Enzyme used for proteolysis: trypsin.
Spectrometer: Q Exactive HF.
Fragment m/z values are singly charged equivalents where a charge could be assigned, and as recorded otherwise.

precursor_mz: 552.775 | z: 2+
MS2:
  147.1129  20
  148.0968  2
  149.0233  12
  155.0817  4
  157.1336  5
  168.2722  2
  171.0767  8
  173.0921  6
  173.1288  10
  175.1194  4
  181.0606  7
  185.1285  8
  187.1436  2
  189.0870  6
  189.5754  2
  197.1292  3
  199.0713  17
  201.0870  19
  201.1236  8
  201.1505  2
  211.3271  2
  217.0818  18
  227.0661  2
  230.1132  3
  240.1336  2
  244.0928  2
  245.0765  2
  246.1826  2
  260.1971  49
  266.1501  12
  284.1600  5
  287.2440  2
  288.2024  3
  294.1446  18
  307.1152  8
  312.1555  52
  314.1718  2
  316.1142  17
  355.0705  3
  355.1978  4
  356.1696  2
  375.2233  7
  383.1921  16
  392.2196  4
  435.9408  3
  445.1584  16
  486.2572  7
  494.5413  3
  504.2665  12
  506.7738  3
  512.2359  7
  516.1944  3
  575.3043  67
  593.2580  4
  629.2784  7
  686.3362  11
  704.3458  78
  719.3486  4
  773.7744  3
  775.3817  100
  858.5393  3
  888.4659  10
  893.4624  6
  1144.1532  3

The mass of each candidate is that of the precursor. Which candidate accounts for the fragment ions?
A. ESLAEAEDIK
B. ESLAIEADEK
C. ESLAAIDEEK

Result: A, ESLAEAEDIK.

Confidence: 0.99
Annotation:
| m/z | ion |
|---|---|
| 775.3817 | y7 |
| 704.3458 | y6 |
| 575.3043 | y5 |
| 312.1555 | b3-H2O |
| 260.1971 | y2 |
| 147.1129 | y1 |
| 201.0870 | int AE |
| 217.0818 | b2 |
| 199.0713 | b2-H2O |
| 316.1142 | int AED |
| 383.1921 | b4-H2O |
| 445.1584 | int EAED |
| 504.2665 | y4 |
| 686.3362 | y6-H2O |
| 888.4659 | y8 |
| 173.1288 | int SL-CO |
| 185.1285 | int LA |
| 201.1236 | int SL |
| 375.2233 | y3 |
| 512.2359 | b5-H2O |
| 486.2572 | y4-H2O |
| 189.0870 | a2 |
| 173.0921 | int AE-CO |
| 157.1336 | int LA-CO |
| 314.1718 | int LAE |
| 227.0661 | int ED-H2O |
| 245.0765 | int ED |